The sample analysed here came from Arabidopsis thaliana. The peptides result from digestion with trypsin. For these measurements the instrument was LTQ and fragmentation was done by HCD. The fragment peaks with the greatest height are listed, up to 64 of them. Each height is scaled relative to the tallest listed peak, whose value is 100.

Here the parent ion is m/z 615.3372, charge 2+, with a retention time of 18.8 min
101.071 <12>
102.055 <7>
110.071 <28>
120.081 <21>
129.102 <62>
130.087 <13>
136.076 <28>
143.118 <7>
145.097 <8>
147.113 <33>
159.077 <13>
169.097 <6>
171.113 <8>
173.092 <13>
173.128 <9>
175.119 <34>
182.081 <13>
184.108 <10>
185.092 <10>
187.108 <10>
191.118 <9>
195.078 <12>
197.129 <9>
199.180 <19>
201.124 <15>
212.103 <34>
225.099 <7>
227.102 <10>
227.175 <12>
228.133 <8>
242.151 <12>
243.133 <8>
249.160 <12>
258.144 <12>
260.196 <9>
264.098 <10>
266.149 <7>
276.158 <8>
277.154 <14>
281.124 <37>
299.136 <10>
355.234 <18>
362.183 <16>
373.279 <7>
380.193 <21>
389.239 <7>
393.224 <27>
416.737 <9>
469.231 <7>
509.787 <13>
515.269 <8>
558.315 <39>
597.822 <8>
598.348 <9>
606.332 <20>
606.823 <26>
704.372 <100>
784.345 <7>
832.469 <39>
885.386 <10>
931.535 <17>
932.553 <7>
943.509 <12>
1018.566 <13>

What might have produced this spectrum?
{"NPSVKPVDAFR": "99%"}

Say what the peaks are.
120.081 Imm-F, 169.097 int. SV-H2O, 175.119 y1, 184.108 a2, 185.092 int. PS, 187.108 int. SV, 195.078 b2-NH3, 197.129 int. PV, 212.103 b2, 281.124 b3-H2O, 299.136 b3, 380.193 b4-H2O, 393.224 y3, 416.737 y7²⁺, 509.787 y9²⁺, 558.315 y10²⁺, 606.332 parent-H2O²⁺, 606.823 parent-NH3²⁺, 704.372 y6, 832.469 y7, 931.535 y8, 1018.566 y9

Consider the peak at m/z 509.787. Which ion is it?
Ion: y9²⁺. m/z: 509.787. Corresponds to the last 9 residues (SVKPVDAFR), charge 2+.

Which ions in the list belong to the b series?
b2 and b3.